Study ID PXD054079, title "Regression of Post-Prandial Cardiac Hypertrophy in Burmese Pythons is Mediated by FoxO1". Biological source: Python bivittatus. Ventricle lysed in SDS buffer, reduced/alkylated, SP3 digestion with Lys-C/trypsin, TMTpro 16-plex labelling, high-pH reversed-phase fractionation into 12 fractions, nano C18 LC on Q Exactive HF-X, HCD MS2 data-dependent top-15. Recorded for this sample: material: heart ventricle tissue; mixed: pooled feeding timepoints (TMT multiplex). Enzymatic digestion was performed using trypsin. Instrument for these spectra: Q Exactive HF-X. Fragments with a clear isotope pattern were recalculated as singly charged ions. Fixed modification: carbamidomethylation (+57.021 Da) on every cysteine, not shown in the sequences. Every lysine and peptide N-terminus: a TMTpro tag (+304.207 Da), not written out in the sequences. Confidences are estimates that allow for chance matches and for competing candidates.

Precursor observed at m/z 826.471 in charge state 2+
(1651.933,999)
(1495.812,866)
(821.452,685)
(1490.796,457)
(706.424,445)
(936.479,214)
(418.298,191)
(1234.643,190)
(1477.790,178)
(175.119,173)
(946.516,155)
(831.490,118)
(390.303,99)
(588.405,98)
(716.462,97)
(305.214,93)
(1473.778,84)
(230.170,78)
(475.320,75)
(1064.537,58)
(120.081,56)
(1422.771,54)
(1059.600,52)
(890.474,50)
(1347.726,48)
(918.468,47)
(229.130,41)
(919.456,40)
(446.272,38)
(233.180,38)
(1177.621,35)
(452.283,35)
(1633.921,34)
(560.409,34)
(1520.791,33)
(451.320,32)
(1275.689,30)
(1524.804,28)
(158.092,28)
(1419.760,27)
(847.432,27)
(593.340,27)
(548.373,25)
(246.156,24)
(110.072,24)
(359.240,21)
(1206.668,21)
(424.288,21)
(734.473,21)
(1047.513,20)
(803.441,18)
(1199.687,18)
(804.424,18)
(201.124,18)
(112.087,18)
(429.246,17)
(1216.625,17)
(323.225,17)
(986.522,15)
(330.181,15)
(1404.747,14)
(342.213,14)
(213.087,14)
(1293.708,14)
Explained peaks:
precursor	1651.93
y7	821.45
y6	706.42
y8	936.48
b1	418.30
y11	1234.64
y1	175.12
b6	946.52
b5	831.49
a1	390.30
b3	588.41
b4	716.46
cleaved tag	305.21
b2	475.32
y9	1064.54
F immonium	120.08
b7	1059.60
y8-H2O	918.47
y2-NH3	229.13
y8-NH3	919.46
y4	446.27
y10	1177.62
a3	560.41
b9-H2O	1275.69
y1-NH3	158.09
y5	593.34
y2	246.16
y3	359.24
b8	1206.67
y9-NH3	1047.51
y7-H2O	803.44
y7-NH3	804.42
int. SL	201.12
R-NH3 immonium	112.09
y4-NH3	429.25
y11-H2O	1216.63
y3-NH3	342.21
b9	1293.71
Suggested sequence: LGLQN[+0.9840]DLFSLAR [very strong, 99%]
Mods: deamidation on N5; Formula: C68[13C]7H123N17[15N]2O22; Share of listed intensity explained: 66%; Protein match: Aminopeptidase (NPEPPS, A0A9F2KV83); Protein's organism: Python bivittatus; Observed mass: 1650.927 Da; Residues whose order the peaks leave open: none